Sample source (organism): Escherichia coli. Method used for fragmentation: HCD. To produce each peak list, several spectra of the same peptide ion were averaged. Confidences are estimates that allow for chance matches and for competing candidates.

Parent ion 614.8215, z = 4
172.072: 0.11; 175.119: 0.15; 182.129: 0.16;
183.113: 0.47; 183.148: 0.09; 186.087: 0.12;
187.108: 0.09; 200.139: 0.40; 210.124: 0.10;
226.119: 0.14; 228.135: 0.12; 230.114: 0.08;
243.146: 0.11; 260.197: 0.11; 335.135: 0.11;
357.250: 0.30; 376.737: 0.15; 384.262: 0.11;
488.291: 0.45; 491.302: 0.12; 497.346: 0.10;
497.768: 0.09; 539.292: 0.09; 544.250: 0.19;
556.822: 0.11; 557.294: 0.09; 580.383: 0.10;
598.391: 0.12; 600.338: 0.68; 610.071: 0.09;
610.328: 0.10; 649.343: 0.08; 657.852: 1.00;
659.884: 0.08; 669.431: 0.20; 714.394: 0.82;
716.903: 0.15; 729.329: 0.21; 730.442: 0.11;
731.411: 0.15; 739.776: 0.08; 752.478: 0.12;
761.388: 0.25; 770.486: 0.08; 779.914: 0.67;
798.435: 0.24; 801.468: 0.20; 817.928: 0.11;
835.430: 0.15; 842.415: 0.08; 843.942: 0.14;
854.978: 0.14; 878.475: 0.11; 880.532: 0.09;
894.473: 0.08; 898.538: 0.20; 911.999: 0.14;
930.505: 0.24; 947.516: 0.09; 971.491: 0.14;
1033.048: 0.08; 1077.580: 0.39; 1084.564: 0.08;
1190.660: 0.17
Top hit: QVYGN[Deamidated]ANLYNKIFEANKPMLK - 75% or QVYGNAN[Deamidated]LYNKIFEANKPMLK - 25%
The site of the modification is ambiguous.
Protein: Potassium binding protein Kbp (kbp, P0ADE6)
Species: Escherichia coli
Marked peaks (top candidate): 260.197 y2 +LK, 488.291 y4 +PM, 801.468 y7 +ANK, 930.505 y8 +E, 1077.580 y9 +F, 539.292 y9++, 1190.660 y10 +I, 659.884 y11++ +K, 716.903 y12++ +N, 798.435 y13++ +Y, 854.978 y14++ +L, 911.999 y15++ +N, 947.516 y16++ +A, 228.135 b2 +QV, 210.124 b2-H2O, 200.139 a2